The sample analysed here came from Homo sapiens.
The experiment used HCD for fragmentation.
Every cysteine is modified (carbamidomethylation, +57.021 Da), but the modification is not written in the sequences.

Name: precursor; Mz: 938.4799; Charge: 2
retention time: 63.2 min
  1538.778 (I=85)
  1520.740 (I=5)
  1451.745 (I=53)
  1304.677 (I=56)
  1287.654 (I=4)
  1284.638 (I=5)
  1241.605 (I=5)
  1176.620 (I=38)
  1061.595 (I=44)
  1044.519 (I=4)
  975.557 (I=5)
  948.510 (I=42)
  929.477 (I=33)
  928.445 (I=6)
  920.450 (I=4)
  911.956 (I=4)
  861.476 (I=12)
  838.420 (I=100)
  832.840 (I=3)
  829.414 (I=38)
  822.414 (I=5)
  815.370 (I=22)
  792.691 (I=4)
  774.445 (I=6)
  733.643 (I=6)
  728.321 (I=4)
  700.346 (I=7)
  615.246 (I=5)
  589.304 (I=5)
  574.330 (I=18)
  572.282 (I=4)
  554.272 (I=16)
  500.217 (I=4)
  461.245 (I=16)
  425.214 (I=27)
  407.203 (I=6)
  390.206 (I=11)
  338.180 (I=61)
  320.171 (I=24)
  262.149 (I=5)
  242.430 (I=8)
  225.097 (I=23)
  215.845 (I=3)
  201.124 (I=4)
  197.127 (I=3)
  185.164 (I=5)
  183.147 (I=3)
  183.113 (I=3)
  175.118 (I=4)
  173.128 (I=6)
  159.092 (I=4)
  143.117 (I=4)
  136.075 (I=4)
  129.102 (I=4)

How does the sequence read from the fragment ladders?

For the precursor at m/z 938.4799 in charge state 2+, the neutral mass is 1874.945 Da.

The y ladder begins at 19.018 (water plus a proton) and is read from the C-terminus:
y1 175.118: +156.100 = R
y2 262.149: +87.031 = S
y3 390.206: +128.057 = Q
y4 461.245: +71.039 = A
y5 574.330: +113.085 = L/I
y7 774.445: +200.115 = tentatively L/I + S, or T + V, order unknown
y8 861.476: +87.031 = S
y9 948.510: +87.034 = S
y10 1061.595: +113.085 = L/I
y11 1176.620: +115.025 = D
y12 1304.677: +128.057 = Q
y13 1451.745: +147.068 = F
y14 1538.778: +87.033 = S
Going from the last y ion to the whole peptide (MH+): 337.17 = a gap that this step does not resolve

b ions, from the N-terminus, starting at a proton (1.007):
b2 201.124: +200.117 = tentatively L/I + S, or T + V, order unknown
b3 338.180: +137.056 = H
b4 425.214: +87.034 = S
b5 572.282: +147.068 = F
b6 700.346: +128.064 = Q
b7 815.370: +115.024 = D
b8 928.445: +113.075 = L/I

The steps fix [200.117 Da]HSFQDLSS[200.115 Da]LAQSR, where a mass stands for residues that they leave open. L stands for leucine or isoleucine, which have the same mass.

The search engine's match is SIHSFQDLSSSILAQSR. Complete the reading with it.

SI accounts for the 200.117 gap (calc. 200.116).
SI accounts for the 200.115 gap (calc. 200.116).
The peptide's calculated mass is 1874.949 Da.

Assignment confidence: 0.99
Marked peaks: {"y15²⁺": 838.420, "y14": 1538.778, "b3": 338.180, "y12": 1304.677, "y13": 1451.745, "y10": 1061.595, "y9": 948.510, "y15-H2O²⁺": 829.414, "y11": 1176.620, "precursor-H2O²⁺": 929.477, "b4": 425.214, "b3-H2O": 320.171, "internal-HS": 225.097, "b7": 815.370, "y5": 574.330, "b5-H2O": 554.272, "y4": 461.245, "y8": 861.476, "y3": 390.206, "b6": 700.346, "a2": 173.128, "b8": 928.445, "y7": 774.445, "b4-H2O": 407.203, "y2": 262.149, "b5": 572.282, "b2": 201.124, "y12-NH3": 1287.654, "y1": 175.118, "b2-H2O": 183.113}